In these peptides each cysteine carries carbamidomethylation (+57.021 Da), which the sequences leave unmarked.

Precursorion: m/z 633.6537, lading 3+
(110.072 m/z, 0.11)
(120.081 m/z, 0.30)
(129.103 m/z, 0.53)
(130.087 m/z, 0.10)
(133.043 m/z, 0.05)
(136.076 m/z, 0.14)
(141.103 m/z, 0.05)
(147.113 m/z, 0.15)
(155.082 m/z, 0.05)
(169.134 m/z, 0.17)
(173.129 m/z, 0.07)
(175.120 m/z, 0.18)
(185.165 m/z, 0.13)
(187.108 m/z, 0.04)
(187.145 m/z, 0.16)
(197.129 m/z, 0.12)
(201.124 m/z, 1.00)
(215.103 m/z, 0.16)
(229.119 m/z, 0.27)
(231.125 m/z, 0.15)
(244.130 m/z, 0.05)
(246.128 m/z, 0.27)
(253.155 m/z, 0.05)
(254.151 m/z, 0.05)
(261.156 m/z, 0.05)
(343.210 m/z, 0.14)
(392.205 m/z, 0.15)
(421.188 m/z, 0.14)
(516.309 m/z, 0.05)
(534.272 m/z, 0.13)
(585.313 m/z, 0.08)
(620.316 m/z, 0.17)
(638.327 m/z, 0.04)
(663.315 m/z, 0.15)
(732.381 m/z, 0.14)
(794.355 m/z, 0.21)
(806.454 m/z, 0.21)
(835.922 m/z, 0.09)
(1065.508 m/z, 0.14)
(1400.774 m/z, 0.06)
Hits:
1. DLSGKHPVSALMEICNK (confidence 0.99)
PTMs: only the fixed ones | Molecular formula: C80H135N23O26S2 | Explained intensity: 59% | Cleavages seen: 9 of 16 | From protein: Protein SON (Son, Q9QX47) | Observed mass: 1897.939 Da | Order not fixed by the main ion series: D1-L2, S3-H6, P7-V8, S9-L11
Explained peaks: a2 = 201.124, y1-H2O = 129.103, b2 = 229.119, y6 = 794.355, int PV-CO = 169.134, b6-H2O = 620.316, y5 = 663.315, y1 = 147.113, y9 = 1065.508, y3 = 421.188, y4 = 534.272, int PV = 197.129, imm. H = 110.072, y1-NH3 = 130.087, y15²⁺ = 835.922, y2 = 261.156, imm. C(cam) = 133.043, y2-NH3 = 244.130, b6 = 638.327, int VS = 187.108

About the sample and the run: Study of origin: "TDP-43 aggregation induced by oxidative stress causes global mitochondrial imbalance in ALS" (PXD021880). In terms of species, the sample is from Mus musculus. For digestion, trypsin was used. Analysis was carried out on Q Exactive HF. Processing: isotope clusters collapsed and converted to charge 1; other peaks left as measured.